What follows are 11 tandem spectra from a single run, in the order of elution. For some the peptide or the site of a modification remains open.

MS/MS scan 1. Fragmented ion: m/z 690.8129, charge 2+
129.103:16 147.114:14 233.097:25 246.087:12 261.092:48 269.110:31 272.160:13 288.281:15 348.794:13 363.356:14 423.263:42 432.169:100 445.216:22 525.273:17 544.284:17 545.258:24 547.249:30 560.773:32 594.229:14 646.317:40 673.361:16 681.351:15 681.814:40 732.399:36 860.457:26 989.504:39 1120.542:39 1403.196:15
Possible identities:
  EMMEQAEEQKK 0.99
Mods: none
Error: +3.7 ppm
Share of listed intensity explained: 41%
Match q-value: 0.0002
Marked peaks:
147.11: y(1)
732.40: y(6)
860.46: y(7)
989.50: y(8)
1120.54: y(9)
560.77: y(9)++
261.09: b(2)
129.10: y(1)-H2O
233.10: a(2)
681.81: precursor-H2O++

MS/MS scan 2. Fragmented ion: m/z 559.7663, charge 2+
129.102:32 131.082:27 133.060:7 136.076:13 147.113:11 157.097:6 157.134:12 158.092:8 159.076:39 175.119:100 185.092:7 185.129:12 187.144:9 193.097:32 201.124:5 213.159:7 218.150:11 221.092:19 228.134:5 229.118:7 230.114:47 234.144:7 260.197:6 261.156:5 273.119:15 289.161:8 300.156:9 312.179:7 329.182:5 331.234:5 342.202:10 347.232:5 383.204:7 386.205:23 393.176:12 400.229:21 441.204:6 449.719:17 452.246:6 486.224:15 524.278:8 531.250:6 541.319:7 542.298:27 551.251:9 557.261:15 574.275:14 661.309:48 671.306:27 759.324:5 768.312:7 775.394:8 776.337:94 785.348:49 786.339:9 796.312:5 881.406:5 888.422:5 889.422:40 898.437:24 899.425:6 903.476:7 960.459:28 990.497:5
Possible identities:
  SAALDSC[+71.0371]PQR 0.90
Marked peaks:
175.12: y(1)
400.23: y(3)
574.28: y(4)
661.31: y(5)
776.34: y(6)
889.42: y(7)
960.46: y(8)
159.08: b(2)
230.11: b(3)
158.09: y(1)-NH3
383.20: y(3)-NH3
131.08: a(2)
551.25: precursor-NH3++
157.13: int(AL-CO)
185.13: int(AL)
201.12: int(LD-CO)
229.12: int(LD)
300.16: int(ALD)

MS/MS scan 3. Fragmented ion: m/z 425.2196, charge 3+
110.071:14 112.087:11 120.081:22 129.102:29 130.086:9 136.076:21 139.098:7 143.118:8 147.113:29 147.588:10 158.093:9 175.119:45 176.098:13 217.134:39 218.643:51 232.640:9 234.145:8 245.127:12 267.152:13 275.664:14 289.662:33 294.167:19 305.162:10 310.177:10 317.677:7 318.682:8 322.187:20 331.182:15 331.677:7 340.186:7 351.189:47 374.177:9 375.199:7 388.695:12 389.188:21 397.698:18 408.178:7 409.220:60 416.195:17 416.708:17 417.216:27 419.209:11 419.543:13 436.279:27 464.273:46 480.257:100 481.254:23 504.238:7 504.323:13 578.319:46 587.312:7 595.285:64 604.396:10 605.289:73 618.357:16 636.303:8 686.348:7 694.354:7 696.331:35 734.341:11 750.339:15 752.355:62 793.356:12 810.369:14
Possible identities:
  RHGLNTDASFR 0.99
Mods: none
Error: +3.6 ppm
Share of listed intensity explained: 55%
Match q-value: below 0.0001
Marked peaks:
175.12: y(1)
322.19: y(2)
409.22: y(3)
480.26: y(4)
595.29: y(5)
696.33: y(6)
810.37: y(7)
294.17: b(2)
147.59: b(2)++
351.19: b(3)
176.10: b(3)++
464.27: b(4)
232.64: b(4)++
578.32: b(5)
289.66: b(5)++
340.19: b(6)++
397.70: b(7)++
158.09: y(1)-NH3
305.16: y(2)-NH3
793.36: y(7)-NH3
331.18: b(6)-H2O++
388.70: b(7)-H2O++
389.19: b(7)-NH3++
436.28: a(4)
419.54: precursor-NH3+++
110.07: Imm-H
112.09: Imm-R-NH3
120.08: Imm-F

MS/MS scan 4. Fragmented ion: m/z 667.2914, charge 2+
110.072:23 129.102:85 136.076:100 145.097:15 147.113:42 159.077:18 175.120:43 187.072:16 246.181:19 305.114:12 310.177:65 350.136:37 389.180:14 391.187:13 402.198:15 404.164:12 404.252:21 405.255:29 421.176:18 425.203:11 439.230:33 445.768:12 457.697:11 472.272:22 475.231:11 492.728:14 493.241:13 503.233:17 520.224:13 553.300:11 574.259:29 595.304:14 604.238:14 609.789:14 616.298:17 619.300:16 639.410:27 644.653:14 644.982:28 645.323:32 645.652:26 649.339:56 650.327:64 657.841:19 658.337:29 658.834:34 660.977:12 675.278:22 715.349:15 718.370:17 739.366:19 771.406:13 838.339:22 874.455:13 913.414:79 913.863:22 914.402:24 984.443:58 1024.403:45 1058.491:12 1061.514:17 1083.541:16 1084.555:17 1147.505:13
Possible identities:
  DAYAC[+71.0371]ADKDYK 0.90
Marked peaks:
147.11: y(1)
310.18: y(2)
425.20: y(3)
553.30: y(4)
739.37: y(6)
913.41: y(7)
984.44: y(8)
492.73: y(8)++
1147.51: y(9)
574.26: y(9)++
187.07: b(2)
350.14: b(3)
421.18: b(4)
1024.40: b(9)
129.10: y(1)-H2O
159.08: a(2)
136.08: Imm-Y

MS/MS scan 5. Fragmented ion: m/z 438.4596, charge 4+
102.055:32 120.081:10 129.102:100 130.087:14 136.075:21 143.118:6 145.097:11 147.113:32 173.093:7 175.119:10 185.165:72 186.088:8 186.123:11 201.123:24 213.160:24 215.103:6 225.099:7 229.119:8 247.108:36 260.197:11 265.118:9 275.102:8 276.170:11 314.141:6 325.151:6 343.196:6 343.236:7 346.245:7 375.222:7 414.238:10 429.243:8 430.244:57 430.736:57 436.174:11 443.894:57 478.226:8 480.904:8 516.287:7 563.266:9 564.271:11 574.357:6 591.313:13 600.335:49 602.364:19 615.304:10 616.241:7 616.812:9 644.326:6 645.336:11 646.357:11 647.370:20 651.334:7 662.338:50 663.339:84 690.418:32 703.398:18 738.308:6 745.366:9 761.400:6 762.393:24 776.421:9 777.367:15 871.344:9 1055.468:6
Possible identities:
  EYEPEREDEDLAKK 0.90
Mods: none
Error: +2.0 ppm
Share of listed intensity explained: 27%
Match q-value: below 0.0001
Marked peaks:
147.11: y(1)
346.25: y(3)
574.36: y(5)
703.40: y(6)
616.81: y(10)++
443.89: y(11)+++
129.10: y(1)-H2O
130.09: y(1)-NH3
343.20: y(6)-H2O++
275.10: b(2)-H2O
102.06: a(1)
265.12: a(2)
136.08: Imm-Y

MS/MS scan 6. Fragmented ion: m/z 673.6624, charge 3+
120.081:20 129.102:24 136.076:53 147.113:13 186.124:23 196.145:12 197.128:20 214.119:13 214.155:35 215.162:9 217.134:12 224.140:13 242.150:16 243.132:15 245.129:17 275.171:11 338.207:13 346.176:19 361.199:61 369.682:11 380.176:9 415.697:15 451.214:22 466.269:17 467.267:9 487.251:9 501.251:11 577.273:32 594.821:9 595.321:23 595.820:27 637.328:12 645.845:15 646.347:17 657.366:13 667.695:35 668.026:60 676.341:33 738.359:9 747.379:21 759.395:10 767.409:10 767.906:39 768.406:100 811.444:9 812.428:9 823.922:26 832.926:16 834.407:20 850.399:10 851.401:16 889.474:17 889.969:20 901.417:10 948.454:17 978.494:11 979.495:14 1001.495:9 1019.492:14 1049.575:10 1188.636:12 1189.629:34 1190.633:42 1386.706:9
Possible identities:
  YPDVFHAAVANSAVTDWR 0.99
Mods: none
Error: +0.4 ppm
Share of listed intensity explained: 27%
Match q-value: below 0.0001
Marked peaks:
361.20: y(2)
577.27: y(4)
676.34: y(5)
747.38: y(6)
834.41: y(7)
948.45: y(8)
1019.49: y(9)
380.18: b(6)++
415.70: b(7)++
901.42: b(8)
451.21: b(8)++
242.15: int(AAV)
120.08: Imm-F
136.08: Imm-Y

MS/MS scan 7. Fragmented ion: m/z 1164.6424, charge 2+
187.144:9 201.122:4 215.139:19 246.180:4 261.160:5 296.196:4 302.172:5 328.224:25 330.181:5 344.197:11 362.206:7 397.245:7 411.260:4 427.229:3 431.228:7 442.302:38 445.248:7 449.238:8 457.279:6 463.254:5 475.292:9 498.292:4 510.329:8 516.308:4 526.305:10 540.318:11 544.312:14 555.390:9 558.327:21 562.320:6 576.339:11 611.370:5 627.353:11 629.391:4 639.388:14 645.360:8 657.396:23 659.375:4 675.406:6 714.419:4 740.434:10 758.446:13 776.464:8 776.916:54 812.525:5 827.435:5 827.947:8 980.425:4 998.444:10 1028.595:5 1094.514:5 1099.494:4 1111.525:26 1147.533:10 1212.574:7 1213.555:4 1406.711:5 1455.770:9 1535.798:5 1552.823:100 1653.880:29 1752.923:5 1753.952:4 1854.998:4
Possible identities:
  TIIFTVTPPNSESEGSILPVVK 0.99
Mods: none
Error: +3.4 ppm
Share of listed intensity explained: 65%
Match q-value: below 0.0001
Marked peaks:
246.18: y(2)
442.30: y(4)
555.39: y(5)
812.53: y(8)
1028.60: y(10)
1455.77: y(14)
1552.82: y(15)
776.92: y(15)++
1653.88: y(16)
827.44: y(16)++
1752.92: y(17)
215.14: b(2)
328.22: b(3)
475.29: b(4)
576.34: b(5)
675.41: b(6)
1535.80: y(15)-NH3
457.28: b(4)-H2O
558.33: b(5)-H2O
657.40: b(6)-H2O
758.45: b(7)-H2O
187.14: a(2)
201.12: int(TV)
261.16: int(IF)
296.20: int(PVV)
302.17: int(TVT)
344.20: int(IFT-H2O)
362.21: int(IFT)
411.26: int(SILP)
449.24: int(FTVT)

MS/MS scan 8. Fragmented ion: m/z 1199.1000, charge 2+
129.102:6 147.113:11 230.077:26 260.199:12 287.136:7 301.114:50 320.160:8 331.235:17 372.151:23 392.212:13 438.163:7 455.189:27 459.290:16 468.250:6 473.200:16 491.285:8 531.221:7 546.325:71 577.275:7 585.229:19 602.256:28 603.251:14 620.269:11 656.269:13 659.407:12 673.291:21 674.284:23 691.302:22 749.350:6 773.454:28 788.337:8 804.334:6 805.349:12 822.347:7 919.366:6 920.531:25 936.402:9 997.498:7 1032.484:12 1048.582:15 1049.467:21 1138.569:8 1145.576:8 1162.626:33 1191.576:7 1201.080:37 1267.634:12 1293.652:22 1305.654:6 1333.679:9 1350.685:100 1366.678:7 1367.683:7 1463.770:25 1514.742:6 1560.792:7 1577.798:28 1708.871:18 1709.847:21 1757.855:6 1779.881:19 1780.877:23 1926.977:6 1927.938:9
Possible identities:
  LGDTVGVDQFVEGEFVDVVGTSK 0.60
Marked peaks:
147.11: y(1)
392.21: y(4)
491.29: y(5)
1032.48: b(10)
129.10: y(1)-H2O
997.50: y(19)-NH3++
468.25: b(5)-H2O

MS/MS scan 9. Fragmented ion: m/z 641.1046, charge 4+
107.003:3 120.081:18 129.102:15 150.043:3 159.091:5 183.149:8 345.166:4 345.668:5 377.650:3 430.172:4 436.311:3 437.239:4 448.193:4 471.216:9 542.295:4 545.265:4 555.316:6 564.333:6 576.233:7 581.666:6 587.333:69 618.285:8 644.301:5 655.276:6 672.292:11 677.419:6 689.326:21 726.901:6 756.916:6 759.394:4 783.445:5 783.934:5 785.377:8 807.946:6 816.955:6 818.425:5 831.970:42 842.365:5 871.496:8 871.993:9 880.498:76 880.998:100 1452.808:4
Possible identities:
  IENNFALPPIEEFEKLITSKTK 0.90
Mods: none
Error: +4.1 ppm
Share of listed intensity explained: 78%
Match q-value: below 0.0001
Marked peaks:
564.33: y(5)
677.42: y(6)
1452.81: y(12)
726.90: y(12)++
783.45: y(13)++
831.97: y(14)++
880.50: y(15)++
587.33: y(15)+++
471.22: b(4)
618.29: b(5)
689.33: b(6)
129.10: y(1)-H2O
871.50: y(15)-H2O++
871.99: y(15)-NH3++
672.29: b(6)-NH3
785.38: b(7)-NH3
437.24: int(PPIE)
120.08: Imm-F
881.00: y(15)++ M+1

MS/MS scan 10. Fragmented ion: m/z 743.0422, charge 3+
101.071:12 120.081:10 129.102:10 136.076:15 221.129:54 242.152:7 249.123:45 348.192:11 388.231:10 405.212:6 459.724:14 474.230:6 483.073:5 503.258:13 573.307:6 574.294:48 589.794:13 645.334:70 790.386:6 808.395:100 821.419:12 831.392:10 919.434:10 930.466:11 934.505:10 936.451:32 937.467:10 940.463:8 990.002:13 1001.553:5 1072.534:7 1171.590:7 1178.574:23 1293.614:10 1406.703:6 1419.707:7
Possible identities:
  TFVMDKVLEDLQYAADNVR 0.99
Mods: none
Error: +2.6 ppm
Share of listed intensity explained: 87%
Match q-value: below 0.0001
Marked peaks:
388.23: y(3)
503.26: y(4)
574.29: y(5)
645.33: y(6)
808.40: y(7)
936.45: y(8)
1293.61: y(11)
1406.70: y(12)
940.46: y(16)++
990.00: y(17)++
249.12: b(2)
348.19: b(3)
821.42: b(7)
934.51: b(8)
1178.57: b(10)
589.79: b(10)++
1419.71: b(12)
790.39: y(7)-H2O
919.43: y(8)-NH3
459.72: y(8)-H2O++
221.13: a(2)
405.21: int(LQY)
101.07: Imm-Q
120.08: Imm-F
136.08: Imm-Y

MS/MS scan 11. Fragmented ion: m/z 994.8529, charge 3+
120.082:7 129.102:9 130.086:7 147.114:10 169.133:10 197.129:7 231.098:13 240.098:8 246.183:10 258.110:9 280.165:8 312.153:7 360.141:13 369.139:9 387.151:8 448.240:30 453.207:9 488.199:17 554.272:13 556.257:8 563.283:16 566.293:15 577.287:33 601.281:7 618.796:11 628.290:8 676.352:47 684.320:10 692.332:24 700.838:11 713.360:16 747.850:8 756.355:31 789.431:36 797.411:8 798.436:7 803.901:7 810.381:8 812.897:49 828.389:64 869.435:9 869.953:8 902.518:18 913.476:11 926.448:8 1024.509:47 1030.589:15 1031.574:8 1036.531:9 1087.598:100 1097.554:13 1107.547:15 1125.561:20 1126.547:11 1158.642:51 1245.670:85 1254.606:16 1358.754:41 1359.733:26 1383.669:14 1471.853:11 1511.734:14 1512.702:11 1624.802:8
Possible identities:
  THSQPM(ox)TPLSMRQLLLISAIDDNGSLK 0.45
  THSQPMTPLSM(ox)RQLLLISAIDDNGSLK 0.15
Localization is not certain.
Marked peaks, assuming the first:
147.11: y(1)
1245.67: y(12)
1358.75: y(13)
1471.85: y(14)
1383.67: b(12)
692.33: b(12)++
1511.73: b(13)
756.36: b(13)++
1624.80: b(14)
812.90: b(14)++
869.44: b(15)++
129.10: y(1)-H2O
130.09: y(1)-NH3
747.85: b(13)-NH3++
803.90: b(14)-H2O++

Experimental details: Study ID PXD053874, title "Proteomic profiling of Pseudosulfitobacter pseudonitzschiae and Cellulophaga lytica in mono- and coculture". Organisms in this study: Cellulophaga lytica and Pseudosulfitobacter pseudonitzschiae. Sample details: material: cells from agar colonies; medium: RMAR agar (1.2% agar). Proteins were digested with trypsin. Note that the data were acquired on Orbitrap Exploris 480 with HCD fragmentation.